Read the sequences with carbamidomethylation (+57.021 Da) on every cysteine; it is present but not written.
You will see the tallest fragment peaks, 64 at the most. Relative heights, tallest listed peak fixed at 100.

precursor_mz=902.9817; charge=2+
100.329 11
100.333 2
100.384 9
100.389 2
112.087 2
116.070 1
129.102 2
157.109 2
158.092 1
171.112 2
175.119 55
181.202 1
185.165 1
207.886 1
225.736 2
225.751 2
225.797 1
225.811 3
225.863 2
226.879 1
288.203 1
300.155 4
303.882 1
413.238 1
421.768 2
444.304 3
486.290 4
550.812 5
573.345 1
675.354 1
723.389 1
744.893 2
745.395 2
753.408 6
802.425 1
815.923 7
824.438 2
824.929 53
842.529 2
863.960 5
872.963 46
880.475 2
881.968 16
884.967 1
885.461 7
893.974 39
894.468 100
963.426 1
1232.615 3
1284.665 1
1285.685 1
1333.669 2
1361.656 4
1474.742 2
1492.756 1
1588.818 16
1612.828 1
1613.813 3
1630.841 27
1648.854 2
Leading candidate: VAELYEEELRELRR 99%
Mass error: +0.5 ppm
Cleavages seen: 10 of 13
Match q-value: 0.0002
Organism: Homo sapiens
Precursor neutral mass: 1803.949 Da
Fragment annotation:
112.09	Imm-R-NH3
157.11	y1-H2O
158.09	y1-NH3
171.11	b2
175.12	y1
300.16	b3
413.24	b4
444.30	y3
486.29	y7^2
550.81	y8^2
573.35	y4
744.89	y11-NH3^2
745.40	y11-NH3^2 isotope
753.41	y11^2
815.92	b13^2
842.53	y6
893.97	parent-H2O^2
894.47	parent-NH3^2
963.43	b8
1232.62	b10
1333.67	a11
1361.66	b11
1474.74	b12
1612.83	b13-H2O
1613.81	b13-NH3
1630.84	b13

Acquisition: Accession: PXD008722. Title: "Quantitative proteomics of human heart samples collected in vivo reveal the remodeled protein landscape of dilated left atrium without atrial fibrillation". Biological source: Homo sapiens. Conditions of this sample: material: right atrium biopsy; clinical group: mitral valve regurgitation; fraction: 5. Cleaved with trypsin. Run on Q Exactive, fragmented with HCD.